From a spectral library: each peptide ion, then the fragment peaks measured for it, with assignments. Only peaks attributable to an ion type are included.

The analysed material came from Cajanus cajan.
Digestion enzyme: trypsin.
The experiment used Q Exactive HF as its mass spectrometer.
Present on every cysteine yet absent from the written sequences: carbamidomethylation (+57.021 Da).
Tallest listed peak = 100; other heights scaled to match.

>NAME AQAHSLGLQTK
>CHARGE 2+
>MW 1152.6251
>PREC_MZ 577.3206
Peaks
- 130.087[14] = y1-NH3
- 147.113[33] = y1
- 181.108[9] = internal AH-CO
- 183.077[35] = b2-NH3
- 200.103[51] = b2
- 209.103[33] = internal AH
- 230.150[9] = y2-H2O
- 248.161[45] = y2
- 271.139[10] = b3
- 358.209[13] = y3-H2O
- 359.191[15] = y3-NH3
- 376.219[13] = y3
- 380.203[9] = a4
- 408.199[14] = b4
- 442.253[18] = y8^2
- 495.231[16] = b5
- 533.292[11] = y10-NH3^2
- 546.325[16] = y5
- 659.409[33] = y6
- 665.336[16] = b7
- 746.442[100] = y7
- 778.424[34] = b8
- 883.498[34] = y8
- 954.535[33] = y9
END
Assignment confidence: 99%